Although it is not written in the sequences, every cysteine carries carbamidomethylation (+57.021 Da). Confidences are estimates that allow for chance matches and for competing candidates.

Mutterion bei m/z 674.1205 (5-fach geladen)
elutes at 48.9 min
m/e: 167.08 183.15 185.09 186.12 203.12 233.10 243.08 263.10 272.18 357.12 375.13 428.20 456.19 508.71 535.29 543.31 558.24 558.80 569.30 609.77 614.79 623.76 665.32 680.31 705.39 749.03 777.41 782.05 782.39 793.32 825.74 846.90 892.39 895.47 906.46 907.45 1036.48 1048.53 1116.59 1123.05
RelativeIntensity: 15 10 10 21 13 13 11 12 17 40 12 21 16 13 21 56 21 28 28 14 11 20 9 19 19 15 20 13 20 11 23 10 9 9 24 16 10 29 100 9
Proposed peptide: EMNVFDGVMVCTGHHTNAHLPLESFPGIEK (0.90)
Precursor mass error: +0.9 ppm
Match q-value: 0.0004
Protein: Flavin-containing monooxygenase 5 (FMO5, P49326)
Organism: Homo sapiens
Observed mass: 3365.566 Da
Peak assignments: a2 = 233.10 | b2-H2O = 243.08 | int. FD = 263.10 | b3-H2O = 357.12 | b3 = 375.13 | b4-H2O = 456.19 | y5 = 543.31 | y10(2+) = 558.80 | y20(3+) = 749.03 | y7 = 777.41 | y21(3+) = 782.05 | y21(3+) 13C = 782.39 | b7 = 793.32 | y22(3+) = 825.74 | b8 = 892.39 | y16(2+) = 895.47 | y8 = 906.46 | y10 = 1116.59 | y20(2+) = 1123.05

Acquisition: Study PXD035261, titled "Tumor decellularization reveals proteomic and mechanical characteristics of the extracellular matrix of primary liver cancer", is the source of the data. Origin (species): Homo sapiens. Cleaved with trypsin. These are HCD spectra acquired on Orbitrap Fusion Lumos.